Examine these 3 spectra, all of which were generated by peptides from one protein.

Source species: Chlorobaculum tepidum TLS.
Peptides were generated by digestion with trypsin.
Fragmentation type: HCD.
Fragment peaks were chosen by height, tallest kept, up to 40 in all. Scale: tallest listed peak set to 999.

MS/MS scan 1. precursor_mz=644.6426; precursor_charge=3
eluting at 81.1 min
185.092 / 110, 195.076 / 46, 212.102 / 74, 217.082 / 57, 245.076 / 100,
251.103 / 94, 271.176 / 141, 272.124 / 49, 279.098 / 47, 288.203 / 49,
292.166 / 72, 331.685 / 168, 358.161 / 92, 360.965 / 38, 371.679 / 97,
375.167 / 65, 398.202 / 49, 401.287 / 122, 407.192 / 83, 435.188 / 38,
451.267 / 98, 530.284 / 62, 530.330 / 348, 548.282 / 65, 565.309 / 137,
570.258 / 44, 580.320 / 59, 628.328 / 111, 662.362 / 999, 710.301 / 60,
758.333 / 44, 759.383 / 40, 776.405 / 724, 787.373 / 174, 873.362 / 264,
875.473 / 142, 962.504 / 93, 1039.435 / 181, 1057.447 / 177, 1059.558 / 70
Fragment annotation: {"185.092": "internal PS", "212.102": "internal NP", "217.082": "internal TD", "251.103": "internal YS", "271.176": "y2-NH3", "279.098": "internal DY", "288.203": "y2", "292.166": "b2", "331.685": "y5(2+)", "375.167": "internal PNY", "398.202": "internal PSVN", "407.192": "b3", "451.267": "y3", "530.284": "y9(2+)", "548.282": "y4-NH3", "565.309": "y4", "570.258": "b4", "662.362": "y5", "758.333": "b6", "759.383": "y6-NH3", "776.405": "y6", "873.362": "b7", "875.473": "y7", "962.504": "y8", "1039.435": "b9-H2O", "1057.447": "b9", "1059.558": "y9"}
Ranked matches: {"YKDYSTDPSVNPNYIR": "almost certain"}

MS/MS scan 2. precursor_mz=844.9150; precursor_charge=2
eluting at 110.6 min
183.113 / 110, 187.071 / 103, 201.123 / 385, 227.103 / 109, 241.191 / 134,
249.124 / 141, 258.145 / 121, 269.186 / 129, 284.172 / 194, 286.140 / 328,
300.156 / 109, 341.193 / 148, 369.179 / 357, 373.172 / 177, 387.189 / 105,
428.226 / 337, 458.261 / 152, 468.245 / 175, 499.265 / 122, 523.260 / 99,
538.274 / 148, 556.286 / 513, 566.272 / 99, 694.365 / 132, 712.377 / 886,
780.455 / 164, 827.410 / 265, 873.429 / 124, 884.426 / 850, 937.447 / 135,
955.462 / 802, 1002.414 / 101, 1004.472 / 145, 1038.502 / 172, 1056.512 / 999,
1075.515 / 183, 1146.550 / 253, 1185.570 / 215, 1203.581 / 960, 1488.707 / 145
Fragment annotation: {"183.113": "b2-H2O", "201.123": "b2", "249.124": "internal FT", "284.172": "y2", "286.140": "internal DGL", "341.193": "y3", "373.172": "b4", "428.226": "y4", "468.245": "b5-H2O", "499.265": "y5", "538.274": "y6-H2O", "556.286": "y6", "694.365": "y8-H2O", "712.377": "y8", "827.410": "y9", "884.426": "y10", "937.447": "y11-H2O", "955.462": "y11", "1038.502": "y12-H2O", "1056.512": "y12", "1185.570": "y13-H2O", "1203.581": "y13", "1488.707": "y16"}
Ranked matches: {"TVDGLFTAGDGVGASGHK": "almost certain"}

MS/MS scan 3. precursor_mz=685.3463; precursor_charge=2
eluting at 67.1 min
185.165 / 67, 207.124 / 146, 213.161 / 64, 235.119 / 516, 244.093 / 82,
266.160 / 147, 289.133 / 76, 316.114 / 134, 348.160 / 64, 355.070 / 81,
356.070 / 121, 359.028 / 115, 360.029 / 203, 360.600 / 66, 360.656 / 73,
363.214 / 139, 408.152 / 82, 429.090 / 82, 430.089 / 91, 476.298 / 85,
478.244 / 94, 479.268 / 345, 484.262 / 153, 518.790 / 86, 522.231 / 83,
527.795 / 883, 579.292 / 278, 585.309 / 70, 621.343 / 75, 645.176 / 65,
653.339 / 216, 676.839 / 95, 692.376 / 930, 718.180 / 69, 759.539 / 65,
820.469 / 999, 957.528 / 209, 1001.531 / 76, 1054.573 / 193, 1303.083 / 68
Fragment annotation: {"207.124": "internal PH-CO", "235.119": "internal PH", "266.160": "internal HK", "289.133": "y2-NH3", "316.114": "b3", "363.214": "internal PHK", "476.298": "internal PHKL", "478.244": "y4", "479.268": "y8(2+)", "518.790": "y9-H2O(2+)", "527.795": "y9(2+)", "579.292": "y5", "585.309": "y10(2+)", "676.839": "p-NH3(2+)", "692.376": "y6", "820.469": "y7", "957.528": "y8", "1054.573": "y9"}
Ranked matches: {"AEDPHKLTTAMR": "almost certain"}

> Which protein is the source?
Adenylylsulfate reductase, alpha subunit (apsA, Q8KE27).

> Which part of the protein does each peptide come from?
AEDPHKLTTAMR (324-335), TVDGLFTAGDGVGASGHK (447-464), YKDYSTDPSVNPNYIR (515-530).

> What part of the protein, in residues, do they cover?
The sequence coverage is 46 of 658 residues, equal to 7%.